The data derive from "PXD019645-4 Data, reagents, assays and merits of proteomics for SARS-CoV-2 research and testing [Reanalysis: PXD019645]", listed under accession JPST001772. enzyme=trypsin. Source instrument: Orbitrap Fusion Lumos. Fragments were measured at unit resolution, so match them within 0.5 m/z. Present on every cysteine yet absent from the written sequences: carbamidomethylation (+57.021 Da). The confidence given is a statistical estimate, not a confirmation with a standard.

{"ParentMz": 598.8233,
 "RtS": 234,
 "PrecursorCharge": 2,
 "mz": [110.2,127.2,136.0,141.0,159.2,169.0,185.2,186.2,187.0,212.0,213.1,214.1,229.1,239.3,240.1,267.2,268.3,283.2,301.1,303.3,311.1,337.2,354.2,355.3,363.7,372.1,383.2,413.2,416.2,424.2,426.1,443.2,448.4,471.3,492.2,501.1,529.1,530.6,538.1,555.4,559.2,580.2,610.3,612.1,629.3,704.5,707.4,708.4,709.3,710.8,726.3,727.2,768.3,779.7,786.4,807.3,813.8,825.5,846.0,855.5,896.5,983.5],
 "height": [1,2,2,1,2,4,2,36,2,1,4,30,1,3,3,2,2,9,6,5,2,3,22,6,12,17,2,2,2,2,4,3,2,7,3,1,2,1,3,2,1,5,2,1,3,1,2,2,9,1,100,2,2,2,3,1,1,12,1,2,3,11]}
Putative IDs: {"NVSAVPGPGDRK": "high, 99%"}
Modifications: none
Calculated monoisotopic mass: 1195.6309 Da
Error: +0.9 ppm
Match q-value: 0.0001
Observed mass: 1195.632 Da
Peak annotations: y7+ = 726.3, a2+ = 186.2, b2+ = 214.1, b4-H2O+ = 354.2, b4+ = 372.1, y8+ = 825.5, y7++ = 363.7, y10+ = 983.5, b3-H2O+ = 283.2, y7-NH3+ = 709.3, b5+ = 471.3, b3+ = 301.1, y2+ = 303.3, y9+ = 896.5, a5+ = 443.2, y6+ = 629.3, y10++ = 492.2, y8++ = 413.2, y7+ isotope = 727.2